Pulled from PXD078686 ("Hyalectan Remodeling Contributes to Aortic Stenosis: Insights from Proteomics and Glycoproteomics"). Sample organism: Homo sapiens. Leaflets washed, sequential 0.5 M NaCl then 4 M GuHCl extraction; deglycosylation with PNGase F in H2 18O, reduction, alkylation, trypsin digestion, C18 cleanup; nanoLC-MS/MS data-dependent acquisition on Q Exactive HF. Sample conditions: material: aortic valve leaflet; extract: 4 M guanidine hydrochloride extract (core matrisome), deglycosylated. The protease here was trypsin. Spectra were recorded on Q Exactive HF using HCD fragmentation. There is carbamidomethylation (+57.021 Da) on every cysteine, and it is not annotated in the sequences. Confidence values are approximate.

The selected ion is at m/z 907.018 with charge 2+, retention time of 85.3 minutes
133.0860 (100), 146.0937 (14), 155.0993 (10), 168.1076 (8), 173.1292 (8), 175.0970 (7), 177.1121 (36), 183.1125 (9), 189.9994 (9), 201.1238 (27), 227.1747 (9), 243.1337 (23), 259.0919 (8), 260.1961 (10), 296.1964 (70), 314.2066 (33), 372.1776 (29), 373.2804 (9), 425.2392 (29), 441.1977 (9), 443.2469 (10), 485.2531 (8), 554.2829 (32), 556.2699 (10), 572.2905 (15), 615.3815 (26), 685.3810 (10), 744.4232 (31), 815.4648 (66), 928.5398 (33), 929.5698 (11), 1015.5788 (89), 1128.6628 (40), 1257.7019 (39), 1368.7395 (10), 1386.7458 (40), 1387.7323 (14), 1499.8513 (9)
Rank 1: LSLLEELSLAENQLLK
Posterior probability: 0.99
Formula: C81H141N19O27
Theoretical neutral mass: 1812.0244 Da
Intensity explained: 66%
Bonds covered: 12 of 15
Protein: Mimecan (OGN, P20774)
Protein positions: 166-181
Order not fixed by the main ion series: L1-S2, N12-Q13, L15-K16
What each peak is: 260.1961 y2; 373.2804 y3; 615.3815 y5; 744.4232 y6; 815.4648 y7; 928.5398 y8; 1015.5788 y9; 1128.6628 y10; 1257.7019 y11; 1386.7458 y12; 201.1238 b2; 314.2066 b3; 685.3810 b6; 1368.7395 y12-H2O; 183.1125 b2-H2O; 296.1964 b3-H2O; 173.1292 a2; 227.1747 int(LL); 243.1337 int(LE); 259.0919 int(EE); 372.1776 int(LEE); 443.2469 int(SLLE)